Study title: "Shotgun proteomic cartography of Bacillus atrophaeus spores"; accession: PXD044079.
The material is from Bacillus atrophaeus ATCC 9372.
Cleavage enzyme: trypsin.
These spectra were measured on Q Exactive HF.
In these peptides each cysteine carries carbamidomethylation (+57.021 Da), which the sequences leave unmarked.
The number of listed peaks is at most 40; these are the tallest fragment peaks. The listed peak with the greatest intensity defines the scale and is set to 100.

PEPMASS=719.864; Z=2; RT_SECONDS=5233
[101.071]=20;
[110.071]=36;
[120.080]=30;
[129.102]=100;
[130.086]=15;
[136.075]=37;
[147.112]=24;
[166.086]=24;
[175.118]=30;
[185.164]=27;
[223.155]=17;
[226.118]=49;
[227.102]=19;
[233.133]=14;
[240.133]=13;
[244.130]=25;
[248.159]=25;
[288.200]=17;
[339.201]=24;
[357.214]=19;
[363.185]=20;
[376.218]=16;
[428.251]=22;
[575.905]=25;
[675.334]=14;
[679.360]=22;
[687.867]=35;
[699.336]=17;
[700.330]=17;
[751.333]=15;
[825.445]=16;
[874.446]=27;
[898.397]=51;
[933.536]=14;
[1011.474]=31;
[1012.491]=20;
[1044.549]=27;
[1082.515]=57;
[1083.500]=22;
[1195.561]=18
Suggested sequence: DKIALFCDIDTK
Reliability: very high
Modifications: only the fixed ones
Matched intensity: 50%
Bonds covered: 8 of 11
Order not fixed by the main ion series: D1-K2, C7-I9
Identified fragments:
ion	m/z
immonium F	120.080
y(1)-H2O	129.102
y(1)-NH3	130.086
y(1)	147.112
b(2)-H2O	226.118
b(2)-NH3	227.102
b(2)	244.130
y(2)	248.159
b(3)-H2O	339.201
b(3)	357.214
y(3)	363.185
b(4)	428.251
y(6)	751.333
y(7)	898.397
y(8)	1011.474
y(9)	1082.515